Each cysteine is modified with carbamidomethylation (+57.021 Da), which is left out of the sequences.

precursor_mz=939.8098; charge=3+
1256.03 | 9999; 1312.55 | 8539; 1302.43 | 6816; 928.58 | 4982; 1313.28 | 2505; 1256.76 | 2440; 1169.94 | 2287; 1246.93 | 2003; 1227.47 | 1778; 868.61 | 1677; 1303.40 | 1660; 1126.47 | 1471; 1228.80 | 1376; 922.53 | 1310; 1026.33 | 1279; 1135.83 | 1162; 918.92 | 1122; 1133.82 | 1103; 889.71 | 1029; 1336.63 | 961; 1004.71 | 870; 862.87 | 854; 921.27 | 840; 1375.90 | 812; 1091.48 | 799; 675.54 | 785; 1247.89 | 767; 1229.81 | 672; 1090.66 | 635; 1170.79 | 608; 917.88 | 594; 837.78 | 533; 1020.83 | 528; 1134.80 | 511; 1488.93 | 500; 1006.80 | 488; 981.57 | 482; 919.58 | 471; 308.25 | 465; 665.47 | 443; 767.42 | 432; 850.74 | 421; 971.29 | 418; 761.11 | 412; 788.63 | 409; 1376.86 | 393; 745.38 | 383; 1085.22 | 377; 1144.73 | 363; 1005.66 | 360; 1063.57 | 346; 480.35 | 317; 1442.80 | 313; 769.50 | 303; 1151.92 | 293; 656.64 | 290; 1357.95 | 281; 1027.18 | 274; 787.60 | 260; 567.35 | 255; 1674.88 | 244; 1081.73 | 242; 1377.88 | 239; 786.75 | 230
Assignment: GHIGDSAETLYNALELEDTLGTKLEK (0.99)
Molecular formula: C122H197N31O45 | Mass error: -0.1 ppm | Explained intensity: 61% | Bonds covered: 20 of 25 | Protein: Oligopeptidase F (NWMN_0870, A0A0H3KBV6) | Position in protein: 50-75 | Order taken from the database: N12-A13, G21-E25
Peaks accounted for: 308.25 [b3]; 480.35 [b5]; 567.35 [b6]; 656.64 [b13-H2O²⁺]; 665.47 [b13²⁺]; 675.54 [y6]; 767.42 [b8]; 786.75 [b15²⁺]; 788.63 [y7]; 868.61 [b9]; 889.71 [y8]; 918.92 [y16²⁺]; 921.27 [y25³⁺]; 981.57 [b10]; 1004.71 [y9]; 1005.66 [y9 13C]; 1006.80 [b19-H2O²⁺]; 1026.33 [y18²⁺]; 1081.73 [y19-H2O²⁺]; 1090.66 [y19²⁺]; 1126.47 [y20²⁺]; 1133.82 [y10]; 1134.80 [y10 13C]; 1144.73 [b11]; 1169.94 [y21²⁺]; 1227.47 [y22²⁺]; 1228.80 [y11-H2O]; 1246.93 [y11]; 1247.89 [y11 13C]; 1256.03 [y23²⁺]; 1312.55 [y24²⁺]; 1336.63 [b25²⁺]; 1357.95 [y12-H2O]; 1375.90 [y12]; 1376.86 [y12 13C]; 1442.80 [b14]; 1488.93 [y13]

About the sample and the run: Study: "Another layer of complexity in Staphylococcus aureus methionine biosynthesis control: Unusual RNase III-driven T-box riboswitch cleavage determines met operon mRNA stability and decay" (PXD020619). Organism: Staphylococcus aureus subsp. aureus str. Newman. Sample conditions: strain: Newman; material: cells; medium: chemically defined medium without methionine; treatment: methionine addition after methionine deprivation; dose: 10 mM methionine. Protein digestion was performed with trypsin. MS2 resolution: low (0.5 m/z tolerance).